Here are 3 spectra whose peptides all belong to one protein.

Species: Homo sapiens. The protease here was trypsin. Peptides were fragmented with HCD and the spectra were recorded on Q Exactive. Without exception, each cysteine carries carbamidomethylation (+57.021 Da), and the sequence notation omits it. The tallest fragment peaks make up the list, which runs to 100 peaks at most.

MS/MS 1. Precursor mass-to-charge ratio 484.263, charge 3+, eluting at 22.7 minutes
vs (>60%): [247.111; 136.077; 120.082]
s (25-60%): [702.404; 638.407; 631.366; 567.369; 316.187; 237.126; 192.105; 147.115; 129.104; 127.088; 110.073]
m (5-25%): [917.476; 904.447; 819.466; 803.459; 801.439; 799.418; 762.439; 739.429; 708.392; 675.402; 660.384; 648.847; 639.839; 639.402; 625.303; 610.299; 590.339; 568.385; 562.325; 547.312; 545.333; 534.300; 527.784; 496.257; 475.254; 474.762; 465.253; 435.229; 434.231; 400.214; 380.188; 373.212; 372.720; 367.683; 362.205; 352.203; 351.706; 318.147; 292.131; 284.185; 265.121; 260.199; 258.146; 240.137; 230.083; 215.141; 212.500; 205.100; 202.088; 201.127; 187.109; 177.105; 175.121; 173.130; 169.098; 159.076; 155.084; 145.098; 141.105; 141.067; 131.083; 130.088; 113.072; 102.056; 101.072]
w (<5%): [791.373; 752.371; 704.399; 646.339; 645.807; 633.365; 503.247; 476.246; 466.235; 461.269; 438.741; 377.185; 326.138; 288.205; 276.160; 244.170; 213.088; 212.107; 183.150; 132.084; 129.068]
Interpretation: GPELHEQLLSAEK - 0.99
Peak labels: 101.072 = Q immonium, 102.056 = E immonium, 110.073 = H immonium, 127.088 = a2, 129.104 = y1-H2O, 130.088 = y1-NH3, 147.115 = y1, 155.084 = b2, 258.146 = y2-H2O, 276.160 = y2, 434.231 = y4, 465.253 = y12³⁺, 527.784 = y9²⁺, 547.312 = y5, 639.839 = y11-H2O²⁺, 648.847 = y11²⁺, 660.384 = y6, 791.373 = b7, 904.447 = b8, 917.476 = y8

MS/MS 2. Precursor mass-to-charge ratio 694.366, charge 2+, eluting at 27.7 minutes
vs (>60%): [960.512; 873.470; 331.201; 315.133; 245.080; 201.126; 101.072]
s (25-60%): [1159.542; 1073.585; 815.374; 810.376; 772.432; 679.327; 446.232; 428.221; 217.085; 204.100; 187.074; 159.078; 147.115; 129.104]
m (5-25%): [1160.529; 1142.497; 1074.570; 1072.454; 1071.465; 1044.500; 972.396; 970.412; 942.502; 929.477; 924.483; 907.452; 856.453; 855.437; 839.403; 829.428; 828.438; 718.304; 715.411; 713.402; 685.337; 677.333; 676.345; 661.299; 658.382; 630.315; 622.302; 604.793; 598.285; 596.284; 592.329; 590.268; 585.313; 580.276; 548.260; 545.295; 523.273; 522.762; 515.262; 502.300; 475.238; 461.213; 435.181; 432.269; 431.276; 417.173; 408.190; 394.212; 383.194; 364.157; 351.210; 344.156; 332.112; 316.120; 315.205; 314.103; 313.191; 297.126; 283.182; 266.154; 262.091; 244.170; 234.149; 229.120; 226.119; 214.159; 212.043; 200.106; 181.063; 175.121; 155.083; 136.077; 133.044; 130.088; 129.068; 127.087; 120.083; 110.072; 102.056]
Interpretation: DAQLSTGGIVDPSK - 0.99
Peak labels: 101.072 = Q immonium, 129.104 = y1-H2O, 130.088 = y1-NH3, 147.115 = y1, 159.078 = a2, 187.074 = b2, 234.149 = y2, 297.126 = b3-H2O, 313.191 = y3-H2O, 315.133 = b3, 331.201 = y3, 428.221 = b4, 446.232 = y4, 515.262 = b5, 545.295 = y5, 592.329 = y12-H2O²⁺, 598.285 = b6-H2O, 658.382 = y6, 715.411 = y7, 772.432 = y8, 856.453 = y9-NH3, 873.470 = y9, 924.483 = b10-H2O, 942.502 = b10, 960.512 = y10, 1073.585 = y11

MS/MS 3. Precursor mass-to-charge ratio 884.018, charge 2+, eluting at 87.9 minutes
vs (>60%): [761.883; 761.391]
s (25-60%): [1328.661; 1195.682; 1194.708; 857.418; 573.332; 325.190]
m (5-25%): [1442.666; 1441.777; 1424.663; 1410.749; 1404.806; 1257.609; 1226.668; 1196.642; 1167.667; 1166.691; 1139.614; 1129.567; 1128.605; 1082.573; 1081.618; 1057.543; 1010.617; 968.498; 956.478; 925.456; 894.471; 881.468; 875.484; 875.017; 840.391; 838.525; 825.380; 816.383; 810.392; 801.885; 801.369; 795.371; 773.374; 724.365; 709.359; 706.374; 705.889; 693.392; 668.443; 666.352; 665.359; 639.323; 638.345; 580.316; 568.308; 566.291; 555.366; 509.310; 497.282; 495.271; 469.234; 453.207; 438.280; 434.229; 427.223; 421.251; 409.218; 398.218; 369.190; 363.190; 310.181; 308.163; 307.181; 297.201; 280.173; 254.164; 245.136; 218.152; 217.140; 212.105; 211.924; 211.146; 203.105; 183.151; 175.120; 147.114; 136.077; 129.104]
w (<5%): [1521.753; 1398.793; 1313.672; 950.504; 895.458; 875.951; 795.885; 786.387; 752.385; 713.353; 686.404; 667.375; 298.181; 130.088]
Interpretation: RPDQLTGLSLLPLSEK - 0.99
Peak labels: 129.104 = y1-H2O, 130.088 = y1-NH3, 147.114 = y1, 254.164 = b2, 363.190 = y3, 369.190 = b3, 573.332 = y5, 686.404 = y6, 875.017 = precursor-H2O²⁺, 875.484 = precursor-NH3²⁺, 881.468 = b8, 950.504 = b9-H2O, 968.498 = b9, 1081.618 = b10, 1166.691 = a11, 1194.708 = b11, 1398.793 = y13, 1404.806 = b13

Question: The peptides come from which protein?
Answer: Plectin (PLEC, Q15149).